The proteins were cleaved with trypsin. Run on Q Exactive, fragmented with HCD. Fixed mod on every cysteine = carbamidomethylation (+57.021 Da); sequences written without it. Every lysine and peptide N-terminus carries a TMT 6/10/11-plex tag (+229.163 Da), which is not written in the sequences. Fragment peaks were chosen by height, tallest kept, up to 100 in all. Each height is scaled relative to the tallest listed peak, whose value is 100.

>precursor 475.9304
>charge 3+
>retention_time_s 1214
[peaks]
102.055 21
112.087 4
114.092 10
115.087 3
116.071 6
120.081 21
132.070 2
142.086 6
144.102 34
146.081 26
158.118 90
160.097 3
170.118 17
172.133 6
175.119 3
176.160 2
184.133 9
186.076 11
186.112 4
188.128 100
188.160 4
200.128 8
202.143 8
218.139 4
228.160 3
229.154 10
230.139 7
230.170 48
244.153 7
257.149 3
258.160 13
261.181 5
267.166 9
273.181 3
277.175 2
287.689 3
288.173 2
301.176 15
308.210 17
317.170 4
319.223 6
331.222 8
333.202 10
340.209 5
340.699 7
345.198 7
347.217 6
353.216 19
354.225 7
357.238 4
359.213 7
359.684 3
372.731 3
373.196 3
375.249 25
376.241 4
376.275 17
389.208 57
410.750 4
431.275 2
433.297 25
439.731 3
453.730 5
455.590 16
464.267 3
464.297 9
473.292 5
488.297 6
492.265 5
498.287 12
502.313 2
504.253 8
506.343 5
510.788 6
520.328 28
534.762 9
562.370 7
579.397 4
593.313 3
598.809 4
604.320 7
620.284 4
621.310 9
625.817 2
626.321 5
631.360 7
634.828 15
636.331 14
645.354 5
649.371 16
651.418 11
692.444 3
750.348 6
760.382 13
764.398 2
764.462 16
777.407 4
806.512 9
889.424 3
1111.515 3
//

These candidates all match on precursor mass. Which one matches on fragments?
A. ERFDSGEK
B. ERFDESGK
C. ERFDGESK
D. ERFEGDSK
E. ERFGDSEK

Best fit: B

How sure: 99%
Fragment ions:
- y1, 376.28
- y2, 433.30
- y3, 520.33
- y4, 649.37
- y5, 764.40
- b1, 359.21
- b2^2, 258.16
- b4, 777.41
- b4^2, 389.21
- b5^2, 453.73
- y3-H2O, 502.31
- y4-H2O, 631.36
- b2-NH3, 498.29
- b3-NH3, 645.35
- b4-NH3, 760.38
- b5-NH3, 889.42
- a1, 331.22
- imm. E, 102.06
- imm. R-NH3, 112.09
- imm. F, 120.08
- whole tag, 230.17